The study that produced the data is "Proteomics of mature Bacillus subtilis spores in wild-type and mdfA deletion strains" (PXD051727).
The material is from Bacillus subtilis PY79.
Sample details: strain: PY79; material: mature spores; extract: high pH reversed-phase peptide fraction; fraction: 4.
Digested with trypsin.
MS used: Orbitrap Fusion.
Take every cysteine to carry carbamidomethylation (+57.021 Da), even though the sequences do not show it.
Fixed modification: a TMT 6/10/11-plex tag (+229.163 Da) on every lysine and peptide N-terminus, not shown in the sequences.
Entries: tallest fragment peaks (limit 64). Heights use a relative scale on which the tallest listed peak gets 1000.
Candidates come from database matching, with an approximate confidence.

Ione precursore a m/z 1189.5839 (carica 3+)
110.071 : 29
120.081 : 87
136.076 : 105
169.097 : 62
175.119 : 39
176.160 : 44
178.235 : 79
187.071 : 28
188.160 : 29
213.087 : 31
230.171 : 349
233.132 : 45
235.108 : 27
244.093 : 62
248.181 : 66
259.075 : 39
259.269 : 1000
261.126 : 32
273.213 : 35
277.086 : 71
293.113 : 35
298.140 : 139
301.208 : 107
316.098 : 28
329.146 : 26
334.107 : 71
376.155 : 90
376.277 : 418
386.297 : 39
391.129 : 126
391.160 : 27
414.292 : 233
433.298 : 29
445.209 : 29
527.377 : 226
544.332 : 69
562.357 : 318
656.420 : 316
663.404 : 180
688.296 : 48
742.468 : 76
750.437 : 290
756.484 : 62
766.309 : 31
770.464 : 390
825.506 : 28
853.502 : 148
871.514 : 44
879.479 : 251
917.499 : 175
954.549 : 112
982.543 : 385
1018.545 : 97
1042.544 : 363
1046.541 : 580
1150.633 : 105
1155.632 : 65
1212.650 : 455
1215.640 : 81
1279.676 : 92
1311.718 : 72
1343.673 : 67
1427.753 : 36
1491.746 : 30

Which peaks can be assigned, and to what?
y1 +K 376.28
y2 +W 562.36
y3 +T 663.40
y4 +S 750.44
y5 +E 879.48
y6 +Y 1042.54
y7 +L 1155.63
y8 +G 1212.65
y9 +V 1311.72
b1 +A 301.21
b2 +L 414.29
b3 +L 527.38
b4 +E 656.42
b5 +N 770.46
b6 +M(ox) 917.50
b7 +E 1046.54
b10 +PAE 1343.67
b6-CH4SO 853.50
b7-CH4SO 982.54
b9-CH4SO 1150.63
b10-CH4SO 1279.68
a1 273.21
a2 386.30
a5 742.47
a7 1018.55
internal-PA 169.10
internal-GE 187.07
internal-M(ox)I-CO 233.13
internal-EN 244.09
internal-M(ox)E-H2O 259.08
internal-M(ox)I 261.13
internal-M(ox)E 277.09
internal-YE 293.11
internal-EPA 298.14
internal-GEM(ox)-H2O 316.10
internal-GEM(ox) 334.11
internal-M(ox)ID 376.16
internal-ENM(ox) 391.13
internal-EFGG 391.16
internal-PAEF 445.21
Imm-F 120.08
Imm-Y 136.08
intact tag 230.17

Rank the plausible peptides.
ALLENM(ox)EPAEFGGEM(ox)IDFVGLYESTWK
Certainty: 99%

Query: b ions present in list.
b1, b2, b3, b4, b5, b6, b7 and b10.

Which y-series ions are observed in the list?
y1, y2, y3, y4, y5, y6, y7, y8 and y9.

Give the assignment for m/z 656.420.
The ion b4 gives the peak at m/z 656.420; it corresponds to the first 4 residues (ALLE), charge 1+.

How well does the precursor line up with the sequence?
-2.9 ppm, based on a calculated m/z of 1189.5874.